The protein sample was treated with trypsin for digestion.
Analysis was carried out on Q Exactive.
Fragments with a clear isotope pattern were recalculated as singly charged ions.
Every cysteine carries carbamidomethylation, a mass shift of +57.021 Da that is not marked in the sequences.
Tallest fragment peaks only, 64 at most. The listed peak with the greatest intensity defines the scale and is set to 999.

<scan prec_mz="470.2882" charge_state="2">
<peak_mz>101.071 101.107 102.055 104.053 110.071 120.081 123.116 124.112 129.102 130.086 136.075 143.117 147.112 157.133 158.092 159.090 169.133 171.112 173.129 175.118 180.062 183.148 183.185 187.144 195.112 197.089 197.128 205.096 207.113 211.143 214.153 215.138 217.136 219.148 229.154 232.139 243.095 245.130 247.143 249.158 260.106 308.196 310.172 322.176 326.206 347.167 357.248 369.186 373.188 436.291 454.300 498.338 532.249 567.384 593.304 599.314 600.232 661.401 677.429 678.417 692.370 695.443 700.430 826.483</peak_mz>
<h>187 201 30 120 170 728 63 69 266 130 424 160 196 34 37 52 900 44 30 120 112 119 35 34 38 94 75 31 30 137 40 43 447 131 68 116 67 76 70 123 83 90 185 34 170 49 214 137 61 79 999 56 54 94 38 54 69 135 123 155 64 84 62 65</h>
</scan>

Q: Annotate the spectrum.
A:
- y1, 147.112
- y3, 357.248
- y4, 454.300
- y5, 567.384
- y6, 695.443
- y7, 826.483
- b2, 245.130
- b3, 373.188
- y1-18, 129.102
- y1-17, 130.086
- y4-18, 436.291
- y6-17, 678.417
- a2, 217.136
- internal-LPP, 308.196
- Imm-Q, 101.071
- Imm-K, 101.107
- Imm-M, 104.053

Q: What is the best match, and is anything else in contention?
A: LMQLPPLK
ID confidence: almost certain

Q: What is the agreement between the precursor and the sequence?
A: Calculated m/z 470.2884 implies an error of -0.5 ppm.

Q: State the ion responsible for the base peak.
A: Ion: y4. m/z: 454.300. Corresponds to the last 4 residues (PPLK), charge 1+.

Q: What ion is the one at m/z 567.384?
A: m/z 567.384, ion y5, the last 5 residues (LPPLK), charge 1+.

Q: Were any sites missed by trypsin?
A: Zero missed sites.